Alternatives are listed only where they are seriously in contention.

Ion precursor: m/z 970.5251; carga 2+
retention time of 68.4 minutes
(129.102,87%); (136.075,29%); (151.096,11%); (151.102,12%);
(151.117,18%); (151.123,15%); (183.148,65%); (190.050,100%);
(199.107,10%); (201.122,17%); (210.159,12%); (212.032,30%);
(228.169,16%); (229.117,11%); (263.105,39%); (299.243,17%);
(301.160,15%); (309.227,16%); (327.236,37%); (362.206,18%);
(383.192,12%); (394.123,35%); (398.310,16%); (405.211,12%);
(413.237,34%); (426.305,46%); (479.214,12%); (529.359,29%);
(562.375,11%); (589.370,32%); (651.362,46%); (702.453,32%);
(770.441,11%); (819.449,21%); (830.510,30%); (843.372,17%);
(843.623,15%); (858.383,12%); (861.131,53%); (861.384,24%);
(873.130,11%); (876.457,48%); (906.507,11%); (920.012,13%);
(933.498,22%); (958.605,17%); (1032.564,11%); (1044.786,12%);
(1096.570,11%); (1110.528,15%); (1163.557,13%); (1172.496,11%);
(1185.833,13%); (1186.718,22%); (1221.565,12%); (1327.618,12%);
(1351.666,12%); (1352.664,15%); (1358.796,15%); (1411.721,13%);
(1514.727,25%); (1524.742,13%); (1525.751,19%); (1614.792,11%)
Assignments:
Y immonium: 136.075
b(2)-H2O: 210.159
b(2): 228.169
a(3): 299.243
b(3)-H2O: 309.227
b(3): 327.236
int. VVY: 362.206
int. YDD: 394.123
a(4): 398.310
int. YLQ: 405.211
b(4): 426.305
b(5): 589.370
b(6): 702.453
b(7): 830.510
b(15)^2+: 876.457
b(8): 958.605
y(10): 1110.528
b(10): 1186.718
y(11)-NH3: 1221.565
y(12): 1351.666
y(12) 13C: 1352.664
b(12): 1358.796
y(13): 1514.727
Suggested sequence: KVVVYLQKLDTAYDDLG
ID confidence: confident
Calculated mass: 1939.0302 Da
Mass error: +2.8 ppm
Share of listed intensity explained: 36%
Bond coverage: 10 of 16
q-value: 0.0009
Neutral mass: 1939.036 Da
Stretches of unproven order: K1-V2, L9-D10, T11-A12, Y13-D15, L16-G17

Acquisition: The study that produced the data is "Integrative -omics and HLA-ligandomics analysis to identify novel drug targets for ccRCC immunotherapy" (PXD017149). Species: Homo sapiens. Conditions of this sample: material: tumor tissue; clinical group: clear cell renal cell carcinoma; extract: HLA class II peptides (Tü39 and L243 immunoprecipitation). Protease digestion: not performed. Instrument: LTQ Orbitrap; fragmentation: HCD.